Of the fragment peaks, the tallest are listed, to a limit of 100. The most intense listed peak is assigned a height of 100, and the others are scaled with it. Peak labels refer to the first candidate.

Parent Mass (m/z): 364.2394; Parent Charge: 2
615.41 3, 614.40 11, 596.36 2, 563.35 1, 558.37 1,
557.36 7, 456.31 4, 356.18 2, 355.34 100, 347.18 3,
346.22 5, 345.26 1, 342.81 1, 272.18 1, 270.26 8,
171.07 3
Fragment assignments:
456.31 → y4
557.36 → y5
614.40 → y6
171.07 → b2
272.18 → b3
270.26 → y5-H2O++
596.36 → y6-H2O
563.35 → b6-H2O
355.34 → precursor-H2O++
558.37 → y5 isotope
615.41 → y6 isotope
Putative peptide: IGTPVIK (prob. 95%)
Modified residues: none
Formula: C34H62N8O9
Precursor error: +0.4 ppm
Matched intensity: 92%
Bonds covered: 3 of 6
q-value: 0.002
Neutral mass: 726.464 Da
Stretches of unproven order: P4-K7

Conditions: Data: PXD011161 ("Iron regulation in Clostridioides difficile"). The specimen is from Clostridioides difficile 050-P50-2011. Sample details: material: cells (cytoplasmic proteome); genotype: wild type; treatment: high iron; dose: 15 µM iron; time: exponential growth phase; medium: Clostridium difficile minimal medium (CDMM). The protease here was trypsin. Instrument: LTQ Orbitrap Elite, CID. Fragment tolerance: 0.5 m/z.